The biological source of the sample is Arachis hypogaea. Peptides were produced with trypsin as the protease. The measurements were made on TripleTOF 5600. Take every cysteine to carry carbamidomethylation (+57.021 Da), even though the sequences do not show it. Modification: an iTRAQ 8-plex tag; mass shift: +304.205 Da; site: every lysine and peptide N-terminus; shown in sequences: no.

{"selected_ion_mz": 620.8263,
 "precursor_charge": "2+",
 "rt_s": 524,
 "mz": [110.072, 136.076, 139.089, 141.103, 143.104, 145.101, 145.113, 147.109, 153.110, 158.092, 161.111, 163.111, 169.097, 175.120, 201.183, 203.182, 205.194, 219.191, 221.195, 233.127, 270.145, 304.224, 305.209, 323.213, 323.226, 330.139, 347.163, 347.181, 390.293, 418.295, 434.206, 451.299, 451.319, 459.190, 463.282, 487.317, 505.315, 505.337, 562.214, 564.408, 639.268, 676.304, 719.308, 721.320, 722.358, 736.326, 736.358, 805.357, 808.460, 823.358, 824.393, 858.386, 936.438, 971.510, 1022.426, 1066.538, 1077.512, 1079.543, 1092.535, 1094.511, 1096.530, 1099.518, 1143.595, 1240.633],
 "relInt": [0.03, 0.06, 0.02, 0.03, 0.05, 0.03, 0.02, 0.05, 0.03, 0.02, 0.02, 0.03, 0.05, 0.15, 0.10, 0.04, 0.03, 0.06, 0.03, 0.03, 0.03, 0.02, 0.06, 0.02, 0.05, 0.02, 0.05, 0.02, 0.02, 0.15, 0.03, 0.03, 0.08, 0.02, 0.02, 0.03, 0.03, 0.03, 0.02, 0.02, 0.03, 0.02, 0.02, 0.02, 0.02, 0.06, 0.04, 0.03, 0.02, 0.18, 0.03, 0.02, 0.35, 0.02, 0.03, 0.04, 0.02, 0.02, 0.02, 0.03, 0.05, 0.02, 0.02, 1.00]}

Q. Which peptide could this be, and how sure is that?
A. ISPYEGDR, probability 99%

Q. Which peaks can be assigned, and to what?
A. 823.358 -> y7, 175.120 -> y1, 418.295 -> b1, 736.326 -> y6, 136.076 -> imm Y, 347.163 -> y3, 1066.538 -> b7, 505.337 -> b2, 487.317 -> b2-H2O, 639.268 -> y5, 805.357 -> y7-H2O, 330.139 -> y3-NH3, 158.092 -> y1-NH3, 459.190 -> y4-NH3, 562.214 -> int. PYEGD, 719.308 -> y6-NH3

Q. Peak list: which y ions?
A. y1, y3, y5, y6 and y7.

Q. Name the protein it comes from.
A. Protein disulfide-isomerase (Ahy_A07g033739, A0A445C9Y8), residues 465 to 472.